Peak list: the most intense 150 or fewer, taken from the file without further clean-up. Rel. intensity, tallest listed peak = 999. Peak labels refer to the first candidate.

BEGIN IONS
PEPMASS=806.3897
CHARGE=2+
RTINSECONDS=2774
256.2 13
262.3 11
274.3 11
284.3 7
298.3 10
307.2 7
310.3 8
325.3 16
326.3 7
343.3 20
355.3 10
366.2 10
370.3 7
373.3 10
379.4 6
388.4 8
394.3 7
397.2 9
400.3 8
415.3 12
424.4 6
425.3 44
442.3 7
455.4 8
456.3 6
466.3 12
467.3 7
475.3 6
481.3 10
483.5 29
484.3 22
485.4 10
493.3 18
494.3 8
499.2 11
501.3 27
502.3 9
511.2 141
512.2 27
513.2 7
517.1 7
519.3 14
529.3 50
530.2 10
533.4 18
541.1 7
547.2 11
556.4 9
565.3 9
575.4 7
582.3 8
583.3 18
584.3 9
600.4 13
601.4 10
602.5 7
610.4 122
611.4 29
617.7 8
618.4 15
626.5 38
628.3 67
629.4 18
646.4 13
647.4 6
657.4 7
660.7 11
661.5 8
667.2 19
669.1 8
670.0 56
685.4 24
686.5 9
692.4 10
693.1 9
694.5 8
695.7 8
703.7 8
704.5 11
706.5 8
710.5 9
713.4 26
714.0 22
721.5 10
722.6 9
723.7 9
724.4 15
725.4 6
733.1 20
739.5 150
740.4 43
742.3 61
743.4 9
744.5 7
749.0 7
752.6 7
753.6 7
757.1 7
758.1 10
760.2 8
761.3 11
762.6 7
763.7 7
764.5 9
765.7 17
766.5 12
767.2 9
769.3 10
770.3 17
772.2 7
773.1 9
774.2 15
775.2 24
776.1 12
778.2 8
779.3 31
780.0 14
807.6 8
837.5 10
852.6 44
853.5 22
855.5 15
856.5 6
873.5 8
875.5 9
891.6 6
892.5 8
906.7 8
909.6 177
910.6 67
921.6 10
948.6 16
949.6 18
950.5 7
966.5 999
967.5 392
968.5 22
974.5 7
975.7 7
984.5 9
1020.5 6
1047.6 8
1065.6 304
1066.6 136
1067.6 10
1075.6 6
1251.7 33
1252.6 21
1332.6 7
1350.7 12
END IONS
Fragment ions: [(425.3, "y3"), (610.4, "y4"), (739.5, "y5"), (852.6, "y6"), (909.6, "y7"), (966.5, "y8"), (1065.6, "y9"), (1251.7, "y10"), (626.5, "y10++"), (670.0, "y11++"), (713.4, "y12++"), (343.3, "b4-H2O"), (529.3, "b5-H2O"), (628.3, "b6-H2O"), (685.4, "b7-H2O"), (530.2, "b5-H2O M+1"), (611.4, "y4 M+1"), (629.4, "b6-H2O M+1"), (686.5, "b7-H2O M+1"), (740.4, "y5 M+1"), (853.5, "y6 M+1"), (910.6, "y7 M+1"), (967.5, "y8 M+1"), (1066.6, "y9 M+1"), (1252.6, "y10 M+1")]
Leading candidate: EGSSWVGGIEK[Carbamidomethyl]YSR
Probability correct: 0.85
Competing matches: nothing close
Mods: carbamidomethylation on K11 | Formula: C70H106N20O24 | Theoretical neutral mass: 1610.7689 Da | Bonds covered: 10 of 13 | Protein match: Polyhydroxyalkanoate granule-associated protein GA2 (PP_5007, Q88D21) | Organism: Pseudomonas putida | Precursor neutral mass: 1610.765 Da

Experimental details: In terms of species, the sample is from Pseudomonas putida KT2440. Conditions of this sample: strain: KT2440; material: soluble cell lysate, Ni-Sepharose eluate; treatment: His6-PhaF bait pull-down; medium: M63 nitrogen-limited minimal medium with 15 mM sodium octanoate; time: 24 hours; extract: Ni-Sepharose affinity elution. Enzymatic digestion was performed using trypsin. Instrument used: LTQ Orbitrap Velos. Fragmentation used: CID. Fragment masses are of low resolution, good to about 0.5 m/z.